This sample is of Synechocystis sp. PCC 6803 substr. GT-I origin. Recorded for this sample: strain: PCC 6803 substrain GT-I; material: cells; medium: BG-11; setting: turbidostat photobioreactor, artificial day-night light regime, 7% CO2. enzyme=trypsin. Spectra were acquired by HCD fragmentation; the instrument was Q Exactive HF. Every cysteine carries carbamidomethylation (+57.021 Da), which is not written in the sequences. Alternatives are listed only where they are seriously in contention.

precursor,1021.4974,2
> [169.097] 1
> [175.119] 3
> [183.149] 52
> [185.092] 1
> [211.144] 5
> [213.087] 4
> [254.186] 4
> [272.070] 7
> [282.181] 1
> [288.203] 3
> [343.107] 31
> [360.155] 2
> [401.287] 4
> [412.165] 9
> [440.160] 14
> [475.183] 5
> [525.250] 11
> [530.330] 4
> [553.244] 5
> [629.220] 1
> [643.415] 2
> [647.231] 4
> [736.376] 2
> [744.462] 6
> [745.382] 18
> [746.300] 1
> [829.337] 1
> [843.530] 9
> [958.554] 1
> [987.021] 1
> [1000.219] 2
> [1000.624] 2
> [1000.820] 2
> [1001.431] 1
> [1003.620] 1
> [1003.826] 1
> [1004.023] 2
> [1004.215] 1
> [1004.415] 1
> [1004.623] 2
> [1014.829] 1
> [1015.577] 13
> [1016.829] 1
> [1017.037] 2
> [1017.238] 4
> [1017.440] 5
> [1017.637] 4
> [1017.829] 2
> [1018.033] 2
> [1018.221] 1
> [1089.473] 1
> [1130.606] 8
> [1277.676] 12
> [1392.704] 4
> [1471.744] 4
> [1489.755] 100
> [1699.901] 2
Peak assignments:
ion	m/z
y1	175.119
y2	288.203
y3	401.287
y4	530.330
y5	643.415
y6	744.462
y7	843.530
y8	958.554
y9	1015.577
y10	1130.606
y11	1277.676
y12	1392.704
y13	1489.755
y13(2+)	745.382
y15	1699.901
b2	272.070
b3	343.107
b4	440.160
b5	553.244
y13-H2O	1471.744
y13-H2O(2+)	736.376
a4	412.165
a5	525.250
AP internal	169.097
PI-CO internal	183.149
PD-CO internal	185.092
PI internal	211.144
PD internal	213.087
API internal	282.181
PDF internal	360.155
PDFD internal	475.183
PDFDGD internal	647.231
What it could be:
- CQ(-nh3)APIPDFDGDVTLEILR | leaning
Measured neutral mass: 2040.980 Da